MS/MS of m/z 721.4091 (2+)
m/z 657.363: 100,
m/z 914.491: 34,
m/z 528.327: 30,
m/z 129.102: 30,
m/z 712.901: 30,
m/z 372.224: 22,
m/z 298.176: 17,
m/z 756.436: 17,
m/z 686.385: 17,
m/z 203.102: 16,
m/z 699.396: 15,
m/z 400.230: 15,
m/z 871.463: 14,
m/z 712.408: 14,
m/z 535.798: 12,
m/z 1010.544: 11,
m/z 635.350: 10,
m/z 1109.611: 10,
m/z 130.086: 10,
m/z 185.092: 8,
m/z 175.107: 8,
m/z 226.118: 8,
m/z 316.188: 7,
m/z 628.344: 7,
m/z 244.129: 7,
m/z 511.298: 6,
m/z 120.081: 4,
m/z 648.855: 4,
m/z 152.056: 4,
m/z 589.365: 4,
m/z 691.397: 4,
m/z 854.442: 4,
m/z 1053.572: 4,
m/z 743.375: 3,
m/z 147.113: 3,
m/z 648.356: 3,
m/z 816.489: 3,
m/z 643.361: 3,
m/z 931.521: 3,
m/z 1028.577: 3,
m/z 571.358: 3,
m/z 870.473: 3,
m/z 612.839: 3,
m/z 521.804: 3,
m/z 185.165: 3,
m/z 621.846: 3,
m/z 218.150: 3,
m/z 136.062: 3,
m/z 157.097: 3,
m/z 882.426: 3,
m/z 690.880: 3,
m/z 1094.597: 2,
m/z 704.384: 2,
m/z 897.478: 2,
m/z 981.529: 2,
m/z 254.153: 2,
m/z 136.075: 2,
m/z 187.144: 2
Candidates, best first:
- TTIVRDLDRPGAK | confident
Cleavages seen: 9 of 12
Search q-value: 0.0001
Peak identities:
m/z 657.363: 100 none,
m/z 914.491: 34 b8,
m/z 528.327: 30 y5,
m/z 129.102: 30 y1-18,
m/z 712.901: 30 precursor-17^2+,
m/z 372.224: 22 y4,
m/z 298.176: 17 b3-18,
m/z 756.436: 17 y7,
m/z 686.385: 17 b6,
m/z 203.102: 16 b2,
m/z 699.396: 15 none,
m/z 400.230: 15 none,
m/z 871.463: 14 y8,
m/z 712.408: 14 precursor-18^2+,
m/z 535.798: 12 b9^2+,
m/z 1010.544: 11 y9-17,
m/z 635.350: 10 none,
m/z 1109.611: 10 y10-17,
m/z 130.086: 10 y1-17,
m/z 185.092: 8 b2-18,
m/z 175.107: 8 a2,
m/z 226.118: 8 int. PGA,
m/z 316.188: 7 b3,
m/z 628.344: 7 none,
m/z 244.129: 7 none,
m/z 511.298: 6 y5-17,
m/z 120.081: 4 none,
m/z 648.855: 4 b12^2+ M+1,
m/z 152.056: 4 none,
m/z 589.365: 4 none,
m/z 691.397: 4 none,
m/z 854.442: 4 y8-17,
m/z 1053.572: 4 b9-17,
m/z 743.375: 3 none,
m/z 147.113: 3 y1,
m/z 648.356: 3 b12^2+,
m/z 816.489: 3 none,
m/z 643.361: 3 y6,
m/z 931.521: 3 none,
m/z 1028.577: 3 none,
m/z 571.358: 3 b5,
m/z 870.473: 3 none,
m/z 612.839: 3 b11^2+,
m/z 521.804: 3 none,
m/z 185.165: 3 none,
m/z 621.846: 3 none,
m/z 218.150: 3 y2,
m/z 136.062: 3 none,
m/z 157.097: 3 none,
m/z 882.426: 3 none,
m/z 690.880: 3 none,
m/z 1094.597: 2 none,
m/z 704.384: 2 none,
m/z 897.478: 2 b8-17,
m/z 981.529: 2 none,
m/z 254.153: 2 none,
m/z 136.075: 2 none,
m/z 187.144: 2 none

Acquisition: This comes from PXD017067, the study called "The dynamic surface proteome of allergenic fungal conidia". Sample conditions: organism: Alternaria alternata; material: resting conidia. The enzyme used for digestion was trypsin. Instrument used: Q Exactive.